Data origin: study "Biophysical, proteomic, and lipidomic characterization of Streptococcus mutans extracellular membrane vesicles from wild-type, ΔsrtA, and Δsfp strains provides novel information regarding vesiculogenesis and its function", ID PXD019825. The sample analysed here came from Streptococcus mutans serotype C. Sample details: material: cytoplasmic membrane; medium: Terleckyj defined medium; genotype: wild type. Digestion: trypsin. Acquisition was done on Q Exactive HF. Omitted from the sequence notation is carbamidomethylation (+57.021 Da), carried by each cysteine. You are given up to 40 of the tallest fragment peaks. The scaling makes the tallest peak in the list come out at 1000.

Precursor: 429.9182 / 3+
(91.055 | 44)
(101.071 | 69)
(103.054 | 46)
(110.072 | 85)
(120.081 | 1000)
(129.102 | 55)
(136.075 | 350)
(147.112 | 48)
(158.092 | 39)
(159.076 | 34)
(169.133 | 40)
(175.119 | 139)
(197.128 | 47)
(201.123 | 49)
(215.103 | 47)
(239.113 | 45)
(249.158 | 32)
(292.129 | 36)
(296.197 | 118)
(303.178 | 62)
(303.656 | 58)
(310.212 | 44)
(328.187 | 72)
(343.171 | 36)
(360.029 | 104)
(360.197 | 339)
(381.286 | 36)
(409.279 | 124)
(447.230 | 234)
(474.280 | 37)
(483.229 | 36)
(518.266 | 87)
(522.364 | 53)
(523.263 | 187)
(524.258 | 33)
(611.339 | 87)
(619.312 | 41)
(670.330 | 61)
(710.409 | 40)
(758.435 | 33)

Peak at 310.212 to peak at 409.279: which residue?
The spacing of 99.067 matches valine (V), whose residue mass is 99.068.

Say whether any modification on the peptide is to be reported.
No, there is none to report.

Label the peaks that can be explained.
immonium F = 120.081, y_1-NH3 = 158.092, int AS = 159.076, int PV-CO = 169.133, y_1 = 175.119, int PV = 197.128, int PVV = 296.197, y_3 = 303.178, b_3 = 310.212, y_4-NH3 = 343.171, y_4 = 360.197, a_4 = 381.286, b_4 = 409.279, y_5 = 447.230, y_6 = 518.266, b_5 = 522.364, y_7 = 619.312

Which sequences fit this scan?
* LPVVIFTASGGAR - 99%

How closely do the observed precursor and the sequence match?
Using the theoretical m/z of 429.9188, one obtains an error of -1.5 ppm.

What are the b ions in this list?
b3, b4 and b5.

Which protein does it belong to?
Acetyl-coenzyme A carboxylase carboxyl transferase subunit beta (accD, A0AAX1K383), residues 161 to 173.